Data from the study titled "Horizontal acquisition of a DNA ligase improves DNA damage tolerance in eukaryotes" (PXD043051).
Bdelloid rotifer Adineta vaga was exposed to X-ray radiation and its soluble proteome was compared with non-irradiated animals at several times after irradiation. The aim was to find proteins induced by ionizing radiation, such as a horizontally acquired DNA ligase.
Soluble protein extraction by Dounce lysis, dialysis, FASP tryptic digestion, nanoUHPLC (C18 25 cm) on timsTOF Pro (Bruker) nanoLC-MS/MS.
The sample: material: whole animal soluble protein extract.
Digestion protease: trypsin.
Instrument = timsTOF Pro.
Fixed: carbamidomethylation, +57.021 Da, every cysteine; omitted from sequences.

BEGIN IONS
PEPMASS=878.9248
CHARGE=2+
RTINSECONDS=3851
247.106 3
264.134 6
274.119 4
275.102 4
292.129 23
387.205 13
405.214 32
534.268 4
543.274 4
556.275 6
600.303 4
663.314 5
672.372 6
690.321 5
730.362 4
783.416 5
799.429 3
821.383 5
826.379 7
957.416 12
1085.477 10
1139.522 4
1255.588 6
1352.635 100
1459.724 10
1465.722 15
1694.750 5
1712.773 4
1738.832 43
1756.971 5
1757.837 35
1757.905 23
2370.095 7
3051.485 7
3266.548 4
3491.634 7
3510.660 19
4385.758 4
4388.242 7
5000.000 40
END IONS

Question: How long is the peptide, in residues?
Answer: The peptide has 14 residues.

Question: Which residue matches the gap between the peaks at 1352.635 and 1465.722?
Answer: The residue mass of leucine or isoleucine (L/I) is 113.084, which matches the gap of 113.087.

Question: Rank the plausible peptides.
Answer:
#1 QYIPAVQMYENCLK, confident

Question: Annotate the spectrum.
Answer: 264.134 a2+; 274.119 b2-H2O+; 275.102 b2-NH3+; 292.129 b2+; 387.205 b3-H2O+; 405.214 b3+; 534.268 y4+; 556.275 b5-NH3+; 663.314 y5+; 672.372 b6+; 826.379 y6+; 957.416 y7+; 1085.477 y8+; 1255.588 y10+; 1352.635 y11+; 1465.722 y12+

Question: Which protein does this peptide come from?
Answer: RNA polymerase-associated protein CTR9-like protein (EDS130_LOCUS12139, A0A814CX71, Adineta ricciae), residues 706 to 719 (not unique: other genes encoding it, 6).

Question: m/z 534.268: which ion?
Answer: mz=534.268; ion=y4+; description=the last 4 residues (NCLK), charge 1+

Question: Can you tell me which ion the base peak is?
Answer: You are looking at y11+ at m/z 1352.635, which corresponds to the last 11 residues (PAVQMYENCLK), charge 1+.

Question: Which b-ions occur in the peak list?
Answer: b2, b3 and b6.